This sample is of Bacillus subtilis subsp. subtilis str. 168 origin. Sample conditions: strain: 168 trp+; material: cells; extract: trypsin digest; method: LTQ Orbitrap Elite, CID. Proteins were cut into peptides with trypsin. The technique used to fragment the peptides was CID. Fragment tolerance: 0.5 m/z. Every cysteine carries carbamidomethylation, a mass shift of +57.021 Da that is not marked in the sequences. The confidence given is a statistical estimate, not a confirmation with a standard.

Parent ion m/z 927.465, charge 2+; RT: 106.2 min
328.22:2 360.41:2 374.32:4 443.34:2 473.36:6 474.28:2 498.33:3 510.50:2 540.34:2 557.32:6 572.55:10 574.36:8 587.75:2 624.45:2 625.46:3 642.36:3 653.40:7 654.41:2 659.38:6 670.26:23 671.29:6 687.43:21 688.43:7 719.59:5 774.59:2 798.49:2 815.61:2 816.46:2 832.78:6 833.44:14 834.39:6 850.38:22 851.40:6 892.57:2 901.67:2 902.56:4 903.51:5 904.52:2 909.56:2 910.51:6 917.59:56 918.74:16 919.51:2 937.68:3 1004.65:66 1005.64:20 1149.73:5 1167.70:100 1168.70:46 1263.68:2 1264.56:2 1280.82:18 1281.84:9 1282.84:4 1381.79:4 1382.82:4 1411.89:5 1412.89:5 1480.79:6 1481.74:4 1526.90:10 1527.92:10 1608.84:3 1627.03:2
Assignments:
374.32  y3
473.36  y4
572.55  y5
719.59  y6
917.59  y8
1004.65  y9
1167.70  y10
1280.82  y11
1411.89  y12
1526.90  y13
328.22  b3
443.34  b4
574.36  b5
687.43  b6
850.38  b7
1381.79  b12
1480.79  b13
1608.84  b14
1149.73  y10-H2O
1263.68  y11-NH3
557.32  b5-NH3
670.26  b6-NH3
833.44  b7-NH3
659.38  a6
909.56  a8
474.28  y4 isotope
671.29  b6-NH3 isotope
688.43  b6 isotope
834.39  b7-NH3 isotope
851.40  b7 isotope
1005.64  y9 isotope
1168.70  y10 isotope
1264.56  y11-NH3 isotope
1281.84  y11 isotope
1382.82  b12 isotope
1412.89  y12 isotope
1481.74  b13 isotope
1527.92  y13 isotope
Leading candidate: NNVDMIYSPTFVVQAR
Confidence: high, 99%
Next best: none found
PTMs: none; Neutral mass: 1852.915 Da; Residues whose order the peaks leave open: N1-V3, P9-T10, A15-R16